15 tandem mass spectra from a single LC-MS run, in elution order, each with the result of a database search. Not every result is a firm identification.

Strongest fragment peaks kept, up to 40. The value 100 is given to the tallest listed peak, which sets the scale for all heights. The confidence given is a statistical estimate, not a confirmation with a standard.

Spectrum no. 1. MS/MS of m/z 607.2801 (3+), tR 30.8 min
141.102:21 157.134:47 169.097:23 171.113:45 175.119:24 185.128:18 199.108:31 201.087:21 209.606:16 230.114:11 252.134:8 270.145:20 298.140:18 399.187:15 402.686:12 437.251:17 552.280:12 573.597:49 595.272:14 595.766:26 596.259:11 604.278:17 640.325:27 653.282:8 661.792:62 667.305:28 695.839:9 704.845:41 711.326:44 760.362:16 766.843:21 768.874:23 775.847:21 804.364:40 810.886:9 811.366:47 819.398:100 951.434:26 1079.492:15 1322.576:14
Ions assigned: no ion series assigned
Possible sequences: not identified
Some peaks fit a peptide that may have been co-isolated: TPAEVNQQFHDDYVR, 3+, precursor 606.95. Ions: y1 175.12, b2 199.11, b3 270.15, b4 399.19, y3 437.25, y4 552.28, y5 667.31, y6 804.36, y7 951.43, y8 1079.49

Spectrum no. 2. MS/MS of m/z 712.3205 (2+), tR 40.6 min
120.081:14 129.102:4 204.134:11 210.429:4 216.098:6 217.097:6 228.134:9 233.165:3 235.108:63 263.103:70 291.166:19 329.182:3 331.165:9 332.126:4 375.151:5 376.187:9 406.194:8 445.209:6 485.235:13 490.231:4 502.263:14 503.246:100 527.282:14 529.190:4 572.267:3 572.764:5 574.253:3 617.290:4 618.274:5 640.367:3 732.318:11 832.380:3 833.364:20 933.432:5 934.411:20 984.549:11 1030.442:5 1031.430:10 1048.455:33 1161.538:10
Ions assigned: no ion series assigned
Possible sequences: unassigned

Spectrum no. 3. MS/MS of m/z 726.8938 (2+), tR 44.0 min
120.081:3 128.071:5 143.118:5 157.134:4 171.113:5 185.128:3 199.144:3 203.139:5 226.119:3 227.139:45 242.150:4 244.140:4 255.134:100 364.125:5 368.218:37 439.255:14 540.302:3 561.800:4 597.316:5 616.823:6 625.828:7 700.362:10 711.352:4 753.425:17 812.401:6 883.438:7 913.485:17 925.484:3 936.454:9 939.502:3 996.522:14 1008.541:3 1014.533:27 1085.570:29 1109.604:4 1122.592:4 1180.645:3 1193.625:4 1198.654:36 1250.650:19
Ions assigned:
ion	m/z
y7	812.40
y8 +I	925.48
y9 +A	996.52
y11-17	1193.63
y11-17(2+)	597.32
b4-18	439.26
Possible sequences: {"ELLTAIASLDNHR": "60%"}

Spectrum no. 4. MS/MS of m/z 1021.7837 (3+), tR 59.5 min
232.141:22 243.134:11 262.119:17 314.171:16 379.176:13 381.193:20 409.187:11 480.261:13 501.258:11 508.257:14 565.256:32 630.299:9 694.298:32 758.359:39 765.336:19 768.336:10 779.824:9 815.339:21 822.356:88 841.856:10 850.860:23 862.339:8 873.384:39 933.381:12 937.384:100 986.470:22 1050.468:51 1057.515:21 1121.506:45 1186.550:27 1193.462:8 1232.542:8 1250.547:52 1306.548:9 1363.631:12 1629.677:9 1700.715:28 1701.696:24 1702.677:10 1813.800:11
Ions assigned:
ion	m/z
y2 +GR	232.14
y3 +M(ox)	379.18
y4 +W	565.26
y5 +E	694.30
y6 +A	765.34
y7 +G	822.36
y8 +D	937.38
y9 +L	1050.47
y10 +A	1121.51
y11 +E	1250.55
y12 +I	1363.63
b3 +GFG	262.12
b4 +F	409.19
b5 +V	508.26
b7 +EM	768.34
b14(2+)	779.82
b15 +A	1629.68
b15(2+)	815.34
b16 +A	1700.72
b16(2+)	850.86
b17 +I	1813.80
y4-64	501.26
y5-64	630.30
y7-64	758.36
y8-64	873.38
y9-64	986.47
y11-64	1186.55
y11-18	1232.54
b16-18(2+)	841.86
a4	381.19
a5	480.26
internal IE	243.13
internal AIE	314.17
Possible sequences: {"GFGFVEMSSDKEEDAAIEALDGAEWM(ox)GR": "99%"}
Calculated mass: 3062.3274 Da
Error: +0.6 ppm
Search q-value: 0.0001
Protein's organism: Synechocystis sp.
Residues the ladder does not order: G1-G3, E6-M7, S8-D14, G27-R28

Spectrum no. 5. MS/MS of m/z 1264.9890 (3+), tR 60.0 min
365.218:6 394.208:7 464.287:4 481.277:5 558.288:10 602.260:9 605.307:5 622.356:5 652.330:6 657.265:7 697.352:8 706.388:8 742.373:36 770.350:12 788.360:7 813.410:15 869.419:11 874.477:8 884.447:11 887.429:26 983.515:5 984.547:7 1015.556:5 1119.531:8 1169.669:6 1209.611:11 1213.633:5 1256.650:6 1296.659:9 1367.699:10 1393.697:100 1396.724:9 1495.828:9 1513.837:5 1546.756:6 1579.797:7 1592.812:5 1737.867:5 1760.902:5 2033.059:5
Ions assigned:
ion	m/z
y5	558.29
y7 +PS	742.37
y8 +A	813.41
y9 +A	884.45
y10 +V	983.52
y12 +PE	1209.61
y12(2+)	605.31
y14 +PS	1393.70
y14(2+)	697.35
y16 +SV	1579.80
y18 +SA	1737.87
y21 +PVV	2033.06
y25(2+)	1213.63
b7	602.26
b9 +SV	788.36
b10 +V	887.43
b14	1296.66
b15 +A	1367.70
b17 +PQ	1592.81
b19 +PA	1760.90
y29-17(2+)	1396.72
b9-18	770.35
b10-18	869.42
internal PAPV	365.22
internal APQP	394.21
internal PAPVV	464.29
internal PQAIA	481.28
Possible sequences: {"DGMAGGISVVPQAIAPQPAPVVSASVPSPEVAAPSPADQK": "90%"}
Calculated mass: 3791.9404 Da
Error: +1.3 ppm
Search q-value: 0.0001
Protein's organism: Synechocystis sp.
Residues the ladder does not order: D1-I7, S8-V9, P11-I14, P16-Q17, P18-A19, P20-V22, S23-A24, S25-V26, P27-S28, P29-E30, P34-S35, P36-K40

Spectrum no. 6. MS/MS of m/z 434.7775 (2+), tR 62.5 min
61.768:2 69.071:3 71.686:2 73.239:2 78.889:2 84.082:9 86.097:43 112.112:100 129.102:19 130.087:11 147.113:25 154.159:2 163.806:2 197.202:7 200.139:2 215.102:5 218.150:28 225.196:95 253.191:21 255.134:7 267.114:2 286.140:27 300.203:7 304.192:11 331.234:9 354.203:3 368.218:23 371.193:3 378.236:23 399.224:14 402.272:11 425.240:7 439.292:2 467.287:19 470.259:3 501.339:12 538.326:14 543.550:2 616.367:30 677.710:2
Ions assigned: no ion series assigned
Possible sequences: no confident match

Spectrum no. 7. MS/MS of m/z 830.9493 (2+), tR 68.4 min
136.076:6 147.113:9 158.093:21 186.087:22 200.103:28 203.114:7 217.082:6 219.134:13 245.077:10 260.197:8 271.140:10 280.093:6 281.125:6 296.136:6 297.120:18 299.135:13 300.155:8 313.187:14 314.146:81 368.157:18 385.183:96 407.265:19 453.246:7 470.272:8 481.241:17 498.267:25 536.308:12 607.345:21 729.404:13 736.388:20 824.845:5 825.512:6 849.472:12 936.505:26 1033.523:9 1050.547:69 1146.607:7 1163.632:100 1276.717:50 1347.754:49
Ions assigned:
ion	m/z
y1 +K	147.11
y10	1163.63
y11 +L	1276.72
b2 +AQ	200.10
b4 +GQ	385.18
b5 +L	498.27
y10-17	1146.61
b4-17	368.16
b5-17	481.24
a5	470.27
internal QGQ	314.15
Possible sequences: {"AQGQLPLRLMHGDPK": "40%"}

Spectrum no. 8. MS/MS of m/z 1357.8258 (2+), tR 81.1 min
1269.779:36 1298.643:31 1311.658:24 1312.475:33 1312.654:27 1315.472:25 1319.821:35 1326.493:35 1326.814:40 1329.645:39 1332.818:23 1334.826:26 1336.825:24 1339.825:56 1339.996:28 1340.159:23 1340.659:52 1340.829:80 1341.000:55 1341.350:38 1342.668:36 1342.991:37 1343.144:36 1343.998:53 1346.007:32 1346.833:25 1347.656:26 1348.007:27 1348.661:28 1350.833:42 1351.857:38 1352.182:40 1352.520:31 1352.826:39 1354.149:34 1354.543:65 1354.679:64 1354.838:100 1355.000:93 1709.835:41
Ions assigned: no ion series assigned
Possible sequences: not identified

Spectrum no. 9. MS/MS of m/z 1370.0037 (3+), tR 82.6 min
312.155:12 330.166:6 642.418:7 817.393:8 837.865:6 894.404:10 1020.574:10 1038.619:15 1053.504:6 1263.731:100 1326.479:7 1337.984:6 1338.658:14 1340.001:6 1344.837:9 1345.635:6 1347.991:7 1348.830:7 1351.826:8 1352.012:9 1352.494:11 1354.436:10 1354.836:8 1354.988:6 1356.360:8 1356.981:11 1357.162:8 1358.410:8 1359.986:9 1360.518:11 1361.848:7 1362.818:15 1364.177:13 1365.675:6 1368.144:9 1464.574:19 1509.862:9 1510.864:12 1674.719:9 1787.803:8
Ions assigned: no ion series assigned
Possible sequences: unassigned

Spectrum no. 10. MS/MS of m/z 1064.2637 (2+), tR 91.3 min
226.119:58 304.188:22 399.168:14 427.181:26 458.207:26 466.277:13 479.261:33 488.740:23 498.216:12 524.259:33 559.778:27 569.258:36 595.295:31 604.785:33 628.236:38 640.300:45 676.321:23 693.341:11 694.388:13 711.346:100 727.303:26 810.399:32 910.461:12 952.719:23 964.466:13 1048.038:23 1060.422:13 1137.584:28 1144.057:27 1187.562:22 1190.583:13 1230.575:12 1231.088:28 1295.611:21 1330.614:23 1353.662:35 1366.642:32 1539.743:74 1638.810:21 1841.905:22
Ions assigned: no ion series assigned
Possible sequences: unknown

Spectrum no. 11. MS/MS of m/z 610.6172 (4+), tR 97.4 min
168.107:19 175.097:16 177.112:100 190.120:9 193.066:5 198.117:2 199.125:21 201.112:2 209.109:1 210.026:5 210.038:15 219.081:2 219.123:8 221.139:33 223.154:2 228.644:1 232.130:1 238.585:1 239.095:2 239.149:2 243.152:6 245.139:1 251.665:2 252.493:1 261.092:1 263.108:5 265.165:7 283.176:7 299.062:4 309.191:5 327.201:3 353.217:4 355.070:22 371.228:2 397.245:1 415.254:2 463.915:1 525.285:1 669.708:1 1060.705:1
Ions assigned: no ion series assigned
Possible sequences: unidentified

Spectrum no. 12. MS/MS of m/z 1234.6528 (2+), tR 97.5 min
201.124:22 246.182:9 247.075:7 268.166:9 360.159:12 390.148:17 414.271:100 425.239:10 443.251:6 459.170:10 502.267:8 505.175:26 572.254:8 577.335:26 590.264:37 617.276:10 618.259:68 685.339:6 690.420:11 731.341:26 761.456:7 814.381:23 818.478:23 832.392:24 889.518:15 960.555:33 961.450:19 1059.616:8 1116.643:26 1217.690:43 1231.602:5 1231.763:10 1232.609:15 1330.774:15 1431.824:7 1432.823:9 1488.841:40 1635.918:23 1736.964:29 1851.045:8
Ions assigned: no ion series assigned
Possible sequences: no peptide assigned

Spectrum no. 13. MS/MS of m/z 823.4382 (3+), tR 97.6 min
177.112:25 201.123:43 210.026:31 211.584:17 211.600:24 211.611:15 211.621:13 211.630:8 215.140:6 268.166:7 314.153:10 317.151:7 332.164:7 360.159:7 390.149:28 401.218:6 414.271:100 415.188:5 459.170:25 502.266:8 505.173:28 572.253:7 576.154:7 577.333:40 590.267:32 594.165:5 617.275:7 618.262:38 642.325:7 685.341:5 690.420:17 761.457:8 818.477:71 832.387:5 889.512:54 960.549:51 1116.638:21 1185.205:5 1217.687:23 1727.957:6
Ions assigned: no ion series assigned
Possible sequences: unknown

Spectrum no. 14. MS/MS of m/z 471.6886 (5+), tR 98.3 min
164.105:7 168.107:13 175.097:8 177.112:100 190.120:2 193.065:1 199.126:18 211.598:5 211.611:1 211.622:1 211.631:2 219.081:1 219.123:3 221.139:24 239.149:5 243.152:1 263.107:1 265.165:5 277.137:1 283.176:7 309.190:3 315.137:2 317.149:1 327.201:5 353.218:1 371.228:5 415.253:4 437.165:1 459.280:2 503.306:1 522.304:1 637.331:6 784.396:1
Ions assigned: no ion series assigned
Possible sequences: not identified

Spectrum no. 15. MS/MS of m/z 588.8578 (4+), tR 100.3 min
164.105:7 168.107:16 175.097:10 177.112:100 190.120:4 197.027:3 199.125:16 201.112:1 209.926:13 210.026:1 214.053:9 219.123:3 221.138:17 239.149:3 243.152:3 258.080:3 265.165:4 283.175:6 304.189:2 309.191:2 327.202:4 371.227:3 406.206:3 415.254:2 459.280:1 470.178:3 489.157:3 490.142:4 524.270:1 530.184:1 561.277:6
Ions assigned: no ion series assigned
Possible sequences: unknown

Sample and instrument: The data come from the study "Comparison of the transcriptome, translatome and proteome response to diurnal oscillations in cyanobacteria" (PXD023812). The sample was sourced from Synechocystis sp. PCC 6803 substr. GT-I. The study asks why oscillating transcription under day-night cycles does not translate into oscillating protein levels in cyanobacteria. Synechocystis sp. PCC 6803 was grown in a turbidostat photobioreactor under an artificial sinusoidal day-night light regime and sampled at five diurnal time points in duplicate. The runs are the shotgun proteomics layer of a transcriptome, translatome and proteome comparison. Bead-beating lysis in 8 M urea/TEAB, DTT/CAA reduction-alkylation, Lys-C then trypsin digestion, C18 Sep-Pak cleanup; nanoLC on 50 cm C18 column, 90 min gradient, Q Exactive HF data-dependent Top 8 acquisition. Recorded for this sample: strain: PCC 6803 substrain GT-I; material: cells; medium: BG-11; setting: turbidostat photobioreactor, artificial day-night light regime, 7% CO2. For digestion, trypsin was used. For these measurements the instrument was Q Exactive HF and fragmentation was done by HCD.